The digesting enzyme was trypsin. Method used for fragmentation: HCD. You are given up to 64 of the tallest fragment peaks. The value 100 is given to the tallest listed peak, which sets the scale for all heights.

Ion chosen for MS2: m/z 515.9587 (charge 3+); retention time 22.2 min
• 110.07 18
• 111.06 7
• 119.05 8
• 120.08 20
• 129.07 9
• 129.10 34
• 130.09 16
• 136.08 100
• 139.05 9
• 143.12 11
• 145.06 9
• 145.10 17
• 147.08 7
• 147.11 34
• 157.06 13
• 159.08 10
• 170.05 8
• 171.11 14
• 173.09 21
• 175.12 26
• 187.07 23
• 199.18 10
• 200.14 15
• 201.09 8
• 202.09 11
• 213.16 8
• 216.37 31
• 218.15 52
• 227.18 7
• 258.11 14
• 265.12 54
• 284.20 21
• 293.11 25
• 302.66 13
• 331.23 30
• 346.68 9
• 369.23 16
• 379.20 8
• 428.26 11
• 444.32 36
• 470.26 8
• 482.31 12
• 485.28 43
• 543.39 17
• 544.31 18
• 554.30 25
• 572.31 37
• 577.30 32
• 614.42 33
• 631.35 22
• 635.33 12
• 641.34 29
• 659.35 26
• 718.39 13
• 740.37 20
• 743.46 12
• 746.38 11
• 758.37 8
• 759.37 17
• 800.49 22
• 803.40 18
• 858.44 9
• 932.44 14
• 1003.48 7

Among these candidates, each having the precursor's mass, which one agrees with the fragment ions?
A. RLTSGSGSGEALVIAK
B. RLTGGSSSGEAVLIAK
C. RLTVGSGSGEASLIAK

Choice B (RLTGGSSSGEAVLIAK).

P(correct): 99%
Peak identities:
y1-H2O	129.10
y1-NH3	130.09
y1	147.11
y2-H2O	200.14
y2	218.15
int(GEA)	258.11
int(AVL)	284.20
y3	331.23
b4	428.26
y4	444.32
b5	485.28
y5	543.39
b6-H2O	554.30
b6	572.31
y6	614.42
a7	631.35
b7-H2O	641.34
b7	659.35
a8	718.39
y7	743.46
b8	746.38
y8	800.49
b9	803.40
b10	932.44
b11	1003.48